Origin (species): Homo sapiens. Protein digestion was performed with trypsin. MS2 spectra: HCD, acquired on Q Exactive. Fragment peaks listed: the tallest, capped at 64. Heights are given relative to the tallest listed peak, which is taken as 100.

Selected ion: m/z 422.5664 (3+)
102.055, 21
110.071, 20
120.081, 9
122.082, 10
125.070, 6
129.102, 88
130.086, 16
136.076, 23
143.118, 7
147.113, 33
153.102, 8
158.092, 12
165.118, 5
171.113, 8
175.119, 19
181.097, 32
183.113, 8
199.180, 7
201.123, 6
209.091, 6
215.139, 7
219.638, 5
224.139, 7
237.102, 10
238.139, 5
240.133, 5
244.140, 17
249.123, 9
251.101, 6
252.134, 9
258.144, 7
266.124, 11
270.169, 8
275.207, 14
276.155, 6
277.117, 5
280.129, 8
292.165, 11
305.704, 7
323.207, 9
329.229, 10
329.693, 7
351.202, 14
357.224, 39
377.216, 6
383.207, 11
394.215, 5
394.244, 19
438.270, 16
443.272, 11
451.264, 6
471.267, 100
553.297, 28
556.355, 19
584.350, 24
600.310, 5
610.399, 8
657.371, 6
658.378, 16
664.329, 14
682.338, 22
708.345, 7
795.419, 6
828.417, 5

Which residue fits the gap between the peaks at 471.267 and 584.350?
The spacing comes out at 113.083. That corresponds to leucine or isoleucine (L/I), residue mass 113.084.

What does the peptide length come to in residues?
The peptide has 10 residues.

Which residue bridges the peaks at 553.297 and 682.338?
A residue mass of 129.043, that of glutamate (E), matches the observed gap of 129.041.

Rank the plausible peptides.
RSLNLEDYKK
Confidence in the match: firm, 99%
Lower-ranked matches: none close

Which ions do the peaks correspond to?
102.055 (immonium E), 129.102 (y(1)-H2O), 130.086 (y(1)-NH3), 136.076 (immonium Y), 147.113 (y(1)), 183.113 (int SL-H2O), 201.123 (int SL), 219.638 (y(3)^2), 244.140 (b(2)), 275.207 (y(2)), 292.165 (int YK), 329.229 (a(3)), 357.224 (b(3)), 438.270 (y(3)), 443.272 (a(4)), 471.267 (b(4)), 553.297 (y(4)), 556.355 (a(5)), 584.350 (b(5)), 664.329 (y(5)-H2O), 682.338 (y(5)), 795.419 (y(6)), 828.417 (b(7))

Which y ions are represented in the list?
y1, y2, y3, y4, y5 and y6.

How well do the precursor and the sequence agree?
Calculation gives m/z 422.5665, hence an error of -0.1 ppm.